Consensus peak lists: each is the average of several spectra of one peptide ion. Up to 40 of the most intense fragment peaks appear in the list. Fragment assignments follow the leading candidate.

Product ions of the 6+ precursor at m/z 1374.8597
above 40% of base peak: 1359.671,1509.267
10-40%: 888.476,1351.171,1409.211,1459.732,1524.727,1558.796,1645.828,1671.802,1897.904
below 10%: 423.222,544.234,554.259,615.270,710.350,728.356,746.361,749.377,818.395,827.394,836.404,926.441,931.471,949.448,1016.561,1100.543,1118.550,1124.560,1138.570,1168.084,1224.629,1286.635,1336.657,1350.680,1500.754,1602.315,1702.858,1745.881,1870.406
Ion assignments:
mz,ion
888.476,y8
1016.561,y9 +K
423.222,y11(3+) +NH
1359.671,y25(2+)
1409.211,y26(2+) +V
1459.732,y27(2+) +T
1509.267,y28(2+) +V
1558.796,y29(2+) +V
1602.315,y30(2+) +S
1645.828,y31(2+) +S
746.361,b9
1118.550,b13
1524.727,b16 +KDY
1671.802,b17 +F
836.404,b17(2+)
1897.904,b19 +PE
949.448,b19(2+)
1350.680,y25-18(2+)
1351.171,y25-17(2+)
1500.754,y28-17(2+)
544.234,b7-18
615.270,b8-18
728.356,b9-18
1100.543,b13-18
827.394,b17-18(2+)
1138.570,b23-18(2+)
554.259,internal KDYF
Top hit: STSGGTAALGCLVKDYFPEPVTVSWNSGALTSGVHTFPAVLQSSGLYSLSSVVTVPSSSLGTQTYICNVNHKPSNTKVDK - low

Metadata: The spectra were recorded with HCD fragmentation.